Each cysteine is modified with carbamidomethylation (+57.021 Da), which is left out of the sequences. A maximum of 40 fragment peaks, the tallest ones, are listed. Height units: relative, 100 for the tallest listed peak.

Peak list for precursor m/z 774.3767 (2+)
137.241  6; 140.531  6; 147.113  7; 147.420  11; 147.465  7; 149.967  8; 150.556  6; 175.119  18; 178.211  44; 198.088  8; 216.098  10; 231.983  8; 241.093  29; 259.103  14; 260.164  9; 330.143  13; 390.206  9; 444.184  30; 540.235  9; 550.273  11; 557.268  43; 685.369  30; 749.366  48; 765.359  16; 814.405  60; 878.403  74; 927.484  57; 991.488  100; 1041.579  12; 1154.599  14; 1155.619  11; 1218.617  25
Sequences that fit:
- [+43.0058]-SQANLLEAQDM[+15.9949]IR [high]
Modified residues: carbamylation on the N-terminus and oxidation on M11
Error: -1.4 ppm
Share of listed intensity explained: 74%
Backbone bonds with an ion: 8 of 12
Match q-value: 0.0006
Precursor neutral mass: 1546.739 Da
Residues the ladder does not order: S1-Q2, A8-Q9, D10-I12
Marked peaks:
137.241  6 [unassigned]; 140.531  6 [unassigned]; 147.113  7 [unassigned]; 147.420  11 [unassigned]; 147.465  7 [unassigned]; 149.967  8 [unassigned]; 150.556  6 [unassigned]; 175.119  18 [y1+]; 178.211  44 [unassigned]; 198.088  8 [unassigned]; 216.098  10 [unassigned]; 231.983  8 [unassigned]; 241.093  29 [b2-H2O+]; 259.103  14 [b2+]; 260.164  9 [unassigned]; 330.143  13 [b3+]; 390.206  9 [unassigned]; 444.184  30 [b4+]; 540.235  9 [b5-NH3+]; 550.273  11 [y4+]; 557.268  43 [b5+]; 685.369  30 [y6-CH4SO+]; 749.366  48 [y6+]; 765.359  16 [unassigned]; 814.405  60 [y7-CH4SO+]; 878.403  74 [y7+]; 927.484  57 [y8-CH4SO+]; 991.488  100 [y8+]; 1041.579  12 [unassigned]; 1154.599  14 [unassigned]; 1155.619  11 [unassigned]; 1218.617  25 [y10+]

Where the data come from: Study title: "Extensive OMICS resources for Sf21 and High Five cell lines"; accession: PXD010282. Species listed for the study: Spodoptera frugiperda and Trichoplusia ni. Experimental condition: strain: High Five; material: cells; extract: tryptic peptides, high pH reversed-phase prefractionated; method: MaxQuant Andromeda peak list, HCD FTMS. Digestion enzyme: trypsin. The peak lists were processed by MaxQuant, which moves fragments of known charge to their 1+ m/z.